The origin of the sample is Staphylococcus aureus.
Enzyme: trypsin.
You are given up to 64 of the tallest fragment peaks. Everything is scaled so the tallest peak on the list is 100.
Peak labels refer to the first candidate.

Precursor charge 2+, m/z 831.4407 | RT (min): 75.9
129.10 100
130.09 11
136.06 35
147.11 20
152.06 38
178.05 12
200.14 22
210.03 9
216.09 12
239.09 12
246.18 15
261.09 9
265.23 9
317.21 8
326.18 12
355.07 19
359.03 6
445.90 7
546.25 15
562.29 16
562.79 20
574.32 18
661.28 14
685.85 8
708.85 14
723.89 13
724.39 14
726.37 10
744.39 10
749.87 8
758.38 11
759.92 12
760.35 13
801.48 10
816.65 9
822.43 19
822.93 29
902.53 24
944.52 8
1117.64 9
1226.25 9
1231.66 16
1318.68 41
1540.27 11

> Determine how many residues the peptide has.
A total of 16 residues.

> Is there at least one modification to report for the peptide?
No, nothing to report.

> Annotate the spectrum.
147.11 = y1 +K, 246.18 = y2 +V, 317.21 = y3 +A, 574.32 = y5 +QE, 801.48 = y7 +KV, 902.53 = y8 +T, 1231.66 = y11 +DDV, 1318.68 = y12 +S, 723.89 = y13++ +K, 546.25 = b6, 661.28 = b7 +D, 760.35 = b8 +V, 708.85 = b14++, 758.38 = b15++ +V, 129.10 = y1-H2O, 130.09 = y1-NH3, 326.18 = b4-H2O, 749.87 = b15-NH3++, 822.43 = p-H2O++, 822.93 = p-NH3++, 200.14 = int AK, 724.39 = y13++ isotope

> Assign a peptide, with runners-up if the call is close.
GSAKSDDVTKVQEAVK, almost certain

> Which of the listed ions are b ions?
b6, b7, b8, b14 and b15.

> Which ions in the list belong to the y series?
y1, y2, y3, y5, y7, y8, y11, y12 and y13.